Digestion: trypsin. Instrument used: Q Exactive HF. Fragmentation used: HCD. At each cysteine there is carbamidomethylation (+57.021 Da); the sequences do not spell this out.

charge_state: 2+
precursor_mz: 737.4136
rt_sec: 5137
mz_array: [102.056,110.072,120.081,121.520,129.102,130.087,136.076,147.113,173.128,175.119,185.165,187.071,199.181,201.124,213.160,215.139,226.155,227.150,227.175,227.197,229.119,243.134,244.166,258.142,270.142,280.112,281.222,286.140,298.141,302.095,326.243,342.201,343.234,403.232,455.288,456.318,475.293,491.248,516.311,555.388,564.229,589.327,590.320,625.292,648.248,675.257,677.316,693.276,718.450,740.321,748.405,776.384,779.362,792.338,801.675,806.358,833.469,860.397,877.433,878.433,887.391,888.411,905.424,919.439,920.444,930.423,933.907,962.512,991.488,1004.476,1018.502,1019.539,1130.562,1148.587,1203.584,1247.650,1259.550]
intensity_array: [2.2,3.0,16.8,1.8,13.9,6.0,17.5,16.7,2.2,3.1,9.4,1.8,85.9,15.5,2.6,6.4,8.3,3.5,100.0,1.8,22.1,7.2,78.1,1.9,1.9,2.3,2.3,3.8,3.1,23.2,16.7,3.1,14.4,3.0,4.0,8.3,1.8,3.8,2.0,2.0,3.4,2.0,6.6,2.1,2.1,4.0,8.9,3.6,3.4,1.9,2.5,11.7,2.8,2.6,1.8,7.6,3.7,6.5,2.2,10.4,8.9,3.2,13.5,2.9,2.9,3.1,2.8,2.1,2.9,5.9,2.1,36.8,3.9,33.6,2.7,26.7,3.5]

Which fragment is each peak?
147.113 (y1 +K), 244.166 (y2 +P), 343.234 (y3 +V), 456.318 (y4 +L), 555.388 (y5 +V), 718.450 (y6 +Y), 833.469 (y7 +D), 962.512 (y8 +E), 1019.539 (y9 +G), 1148.587 (y10 +E), 1247.650 (y11 +V), 227.175 (b2 +LL), 326.243 (b3 +V), 455.288 (b4 +E), 919.439 (b8), 1018.502 (b9 +V), 129.102 (y1-H2O), 130.087 (y1-NH3), 226.155 (y2-H2O), 1130.562 (y10-H2O), 199.181 (a2), 185.165 (int LV-CO), 187.071 (int EG), 201.124 (int VE-CO), 213.160 (int LV), 229.119 (int VE), 286.140 (int VEG), 302.095 (int GED), 342.201 (int LVE), 475.293 (int YVLV), 491.248 (int DYVL), 102.056 (immonium E), 136.076 (immonium Y), 920.444 (b8 isotope)

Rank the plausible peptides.
* LLVEGEDYVLVPK [99%]